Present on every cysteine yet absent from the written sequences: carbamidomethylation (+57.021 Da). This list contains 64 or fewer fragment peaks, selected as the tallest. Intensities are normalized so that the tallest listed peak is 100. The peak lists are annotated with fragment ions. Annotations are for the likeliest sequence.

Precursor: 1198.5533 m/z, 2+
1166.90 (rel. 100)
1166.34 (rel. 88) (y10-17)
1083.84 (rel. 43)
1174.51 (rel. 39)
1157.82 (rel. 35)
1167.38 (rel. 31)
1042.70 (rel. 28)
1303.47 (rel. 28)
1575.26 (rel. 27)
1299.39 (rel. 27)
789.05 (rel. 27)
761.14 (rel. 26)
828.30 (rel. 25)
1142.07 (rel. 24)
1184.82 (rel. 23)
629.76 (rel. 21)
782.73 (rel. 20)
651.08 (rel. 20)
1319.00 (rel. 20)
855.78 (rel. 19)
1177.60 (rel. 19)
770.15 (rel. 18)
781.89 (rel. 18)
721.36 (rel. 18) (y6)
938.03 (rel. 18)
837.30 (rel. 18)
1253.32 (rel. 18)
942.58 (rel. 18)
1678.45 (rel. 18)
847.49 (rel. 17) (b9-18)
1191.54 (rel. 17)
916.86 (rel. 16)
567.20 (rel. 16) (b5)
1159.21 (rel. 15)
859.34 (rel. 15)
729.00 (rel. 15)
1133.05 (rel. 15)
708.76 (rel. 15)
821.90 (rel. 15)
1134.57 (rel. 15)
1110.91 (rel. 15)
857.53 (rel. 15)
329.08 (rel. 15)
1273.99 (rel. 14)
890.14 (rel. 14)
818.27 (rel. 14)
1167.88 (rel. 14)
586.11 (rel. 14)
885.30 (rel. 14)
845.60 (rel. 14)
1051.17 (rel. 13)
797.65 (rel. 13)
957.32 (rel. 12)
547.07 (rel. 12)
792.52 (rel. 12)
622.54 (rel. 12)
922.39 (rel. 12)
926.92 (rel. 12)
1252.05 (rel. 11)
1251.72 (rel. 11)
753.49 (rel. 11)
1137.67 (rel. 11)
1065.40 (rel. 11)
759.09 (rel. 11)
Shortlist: {"RPDVVSPGGNAYGEEM(+15.99)TATCLR": "possible"}

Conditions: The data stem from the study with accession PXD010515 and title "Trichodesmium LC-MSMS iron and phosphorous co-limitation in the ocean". The sample under study is from Trichodesmium erythraeum IMS101. Sample details: strain: IMS101. Cleavage enzyme: trypsin. Data were collected on Orbitrap Fusion. Low-resolution MS/MS; allow 0.5 m/z on fragment masses.